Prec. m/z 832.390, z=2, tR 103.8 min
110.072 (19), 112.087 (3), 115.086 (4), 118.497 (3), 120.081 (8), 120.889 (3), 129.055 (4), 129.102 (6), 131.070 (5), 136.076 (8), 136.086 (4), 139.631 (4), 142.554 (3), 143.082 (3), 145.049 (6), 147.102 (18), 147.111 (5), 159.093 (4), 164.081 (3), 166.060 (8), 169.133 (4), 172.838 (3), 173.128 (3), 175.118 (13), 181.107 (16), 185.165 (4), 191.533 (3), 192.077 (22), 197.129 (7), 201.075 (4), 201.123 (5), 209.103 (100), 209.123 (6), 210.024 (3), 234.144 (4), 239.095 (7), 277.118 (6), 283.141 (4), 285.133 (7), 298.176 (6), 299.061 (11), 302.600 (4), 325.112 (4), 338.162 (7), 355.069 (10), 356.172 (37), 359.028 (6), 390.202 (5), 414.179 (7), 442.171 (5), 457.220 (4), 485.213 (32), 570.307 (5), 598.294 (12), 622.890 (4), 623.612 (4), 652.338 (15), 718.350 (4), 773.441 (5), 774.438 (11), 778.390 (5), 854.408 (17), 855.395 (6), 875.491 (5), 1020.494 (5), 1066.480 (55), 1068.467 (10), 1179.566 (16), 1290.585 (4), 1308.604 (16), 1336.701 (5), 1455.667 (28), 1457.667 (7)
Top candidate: AHFELPDSDYLSGGR [confident]
Elemental formula: C73H106N20O25; Share of listed intensity explained: 63%; Bond coverage: 7 of 14; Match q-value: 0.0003; Measured neutral mass: 1662.765 Da; Peptide ends: one end was not made by the enzyme; Order not fixed by the main ion series: A1-H2, P6-D7, S8-D9, Y10-G14
Marked peaks: 209.103 b2, 1066.480 y10, 356.172 b3, 485.213 b4, 1455.667 y13, 110.072 H immonium, 854.408 y8, 1308.604 y12, 181.107 a2, 1179.566 y11, 652.338 y6, 175.118 y1, 598.294 b5, 136.076 Y immonium, 120.081 F immonium, 338.162 b3-H2O, 285.133 HF internal, 414.179 HFE internal, 277.118 FE internal, 201.123 LS internal, 570.307 a5, 390.202 FEL internal, 1290.585 y12-H2O, 457.220 a4, 112.087 R-NH3 immonium, 173.128 LS-CO internal

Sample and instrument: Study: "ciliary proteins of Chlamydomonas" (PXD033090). Sample source (organism): Chlamydomonas reinhardtii. Recorded for this sample: strain: 21gr (CC-1690, mt+); genotype: wild type; material: cilia. The digest was prepared with trypsin. MS instrument: Q Exactive HF | fragmentation: HCD.